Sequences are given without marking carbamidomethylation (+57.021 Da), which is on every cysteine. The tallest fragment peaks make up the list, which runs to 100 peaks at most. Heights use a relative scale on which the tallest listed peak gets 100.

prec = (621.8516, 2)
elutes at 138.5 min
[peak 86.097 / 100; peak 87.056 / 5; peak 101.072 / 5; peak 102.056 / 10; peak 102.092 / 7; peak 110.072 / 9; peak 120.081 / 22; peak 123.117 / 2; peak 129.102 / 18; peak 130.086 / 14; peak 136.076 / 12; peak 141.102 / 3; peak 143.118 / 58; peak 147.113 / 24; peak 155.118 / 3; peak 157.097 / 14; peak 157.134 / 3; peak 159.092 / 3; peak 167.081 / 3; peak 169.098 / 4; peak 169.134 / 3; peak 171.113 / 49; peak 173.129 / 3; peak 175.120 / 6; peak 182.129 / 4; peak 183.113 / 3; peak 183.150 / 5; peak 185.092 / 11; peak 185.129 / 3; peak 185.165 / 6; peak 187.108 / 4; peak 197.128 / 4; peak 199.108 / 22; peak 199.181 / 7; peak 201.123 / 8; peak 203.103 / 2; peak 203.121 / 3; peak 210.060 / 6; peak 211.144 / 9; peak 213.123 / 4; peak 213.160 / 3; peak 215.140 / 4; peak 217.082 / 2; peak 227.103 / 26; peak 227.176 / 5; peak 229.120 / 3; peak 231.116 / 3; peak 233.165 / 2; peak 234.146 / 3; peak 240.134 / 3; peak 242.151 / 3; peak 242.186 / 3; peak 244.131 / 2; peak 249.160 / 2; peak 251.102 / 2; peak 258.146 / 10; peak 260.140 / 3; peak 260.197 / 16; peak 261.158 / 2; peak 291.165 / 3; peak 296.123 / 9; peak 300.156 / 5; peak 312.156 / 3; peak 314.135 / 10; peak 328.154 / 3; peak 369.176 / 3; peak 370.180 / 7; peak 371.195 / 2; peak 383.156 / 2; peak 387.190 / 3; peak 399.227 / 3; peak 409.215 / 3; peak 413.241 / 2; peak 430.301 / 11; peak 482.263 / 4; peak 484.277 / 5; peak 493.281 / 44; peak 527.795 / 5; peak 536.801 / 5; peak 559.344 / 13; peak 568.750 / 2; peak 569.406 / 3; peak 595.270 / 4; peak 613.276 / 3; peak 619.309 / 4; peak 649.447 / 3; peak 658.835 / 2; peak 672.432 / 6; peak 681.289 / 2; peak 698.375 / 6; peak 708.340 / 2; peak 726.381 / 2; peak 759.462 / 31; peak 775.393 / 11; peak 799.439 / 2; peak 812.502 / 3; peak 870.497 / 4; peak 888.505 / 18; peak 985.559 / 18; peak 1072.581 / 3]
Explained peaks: y1 (147.11) | y2 (260.20) | y4 (430.30) | y5 (559.34) | y6 (672.43) | y7 (759.46) | y8 (888.51) | y9 (985.56) | y9^2+ (493.28) | y10 (1072.58) | y10^2+ (536.80) | b2 (171.11) | b3 (258.15) | y1-18 (129.10) | y1-17 (130.09) | y2-18 (242.19) | y8-18 (870.50) | y9-18^2+ (484.28) | y10-18^2+ (527.80) | b3-18 (240.13) | a2 (143.12) | int(SP-28) (157.10) | int(SP-18) (167.08) | int(LS-28) (173.13) | int(LS-18) (183.11) | int(SP) (185.09) | int(PE-28) (199.11) | int(IL-28) (199.18) | int(LS) (201.12) | int(ES) (217.08) | int(PE) (227.10) | int(IL) (227.18) | int(SPE-18) (296.12) | int(IEG) (300.16) | int(SPE) (314.14) | int(SIEG) (387.19) | int(IEGI) (413.24) | Imm-L/I (86.10) | Imm-E (102.06)
Candidate sequences:
1. GLSPESIEGILK (0.99)
Mods: none
Elemental formula: C55H95N13O19
Calculated mass: 1241.6867 Da
Cleavages seen: 9 of 11
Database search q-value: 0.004
Protein's organism: Caenorhabditis elegans
Order not fixed by the main ion series: G1-L2, G9-I10

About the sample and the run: The study covers Caenorhabditis elegans and Homo sapiens. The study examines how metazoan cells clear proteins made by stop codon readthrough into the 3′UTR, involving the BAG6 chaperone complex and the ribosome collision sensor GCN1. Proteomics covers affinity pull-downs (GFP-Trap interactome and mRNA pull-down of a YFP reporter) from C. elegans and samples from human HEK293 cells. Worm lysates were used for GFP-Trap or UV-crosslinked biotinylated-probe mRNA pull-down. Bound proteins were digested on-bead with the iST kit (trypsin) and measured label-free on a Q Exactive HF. The sample was digested using trypsin. Setup: Q Exactive HF, HCD.